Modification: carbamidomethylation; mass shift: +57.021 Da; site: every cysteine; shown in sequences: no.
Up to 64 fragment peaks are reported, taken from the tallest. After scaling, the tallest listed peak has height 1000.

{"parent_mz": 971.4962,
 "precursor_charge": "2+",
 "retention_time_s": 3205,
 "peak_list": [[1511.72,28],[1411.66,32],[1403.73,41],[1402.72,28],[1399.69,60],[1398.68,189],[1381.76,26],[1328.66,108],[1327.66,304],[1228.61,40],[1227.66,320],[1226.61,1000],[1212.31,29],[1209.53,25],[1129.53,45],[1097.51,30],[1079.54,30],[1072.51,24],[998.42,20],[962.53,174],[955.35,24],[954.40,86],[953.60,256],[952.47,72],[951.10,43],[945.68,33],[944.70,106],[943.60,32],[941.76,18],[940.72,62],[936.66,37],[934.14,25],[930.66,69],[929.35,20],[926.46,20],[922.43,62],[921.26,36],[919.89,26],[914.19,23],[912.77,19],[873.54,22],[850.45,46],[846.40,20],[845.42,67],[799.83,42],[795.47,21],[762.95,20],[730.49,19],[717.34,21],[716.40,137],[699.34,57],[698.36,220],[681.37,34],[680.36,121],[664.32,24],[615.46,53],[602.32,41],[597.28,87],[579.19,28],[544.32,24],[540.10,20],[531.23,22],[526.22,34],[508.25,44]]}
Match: ELTSLATPGQVDQAQLDR [0.99]
Formula: C81H136N24O31 | Calculated monoisotopic mass: 1940.9803 Da | Mass error: -1.3 ppm | Matched intensity: 68% | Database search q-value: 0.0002 | Neutral mass: 1940.978 Da
Interpreted peaks:
y4 531.23
y5 602.32
y6 730.49
y7 845.42
y9 1072.51
y10 1129.53
y11 1226.61
y12 1327.66
y12++ 664.32
y13 1398.68
y16++ 850.45
b5 544.32
b6 615.46
b7 716.40
b11 1097.51
b14 1411.66
y8-H2O 926.46
y11-NH3 1209.53
y13-NH3 1381.76
b5-H2O 526.22
b6-H2O 597.28
b7-H2O 698.36
b8-H2O 795.47
b11-H2O 1079.54
parent-H2O++ 962.53
b7-H2O isotope 699.34
b7 isotope 717.34
y7 isotope 846.40
y11 isotope 1227.66
y12 isotope 1328.66
y13 isotope 1399.69

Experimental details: The peptides result from digestion with trypsin. Fragmentation was carried out by CID. Fragment m/z values are accurate only to about 0.5.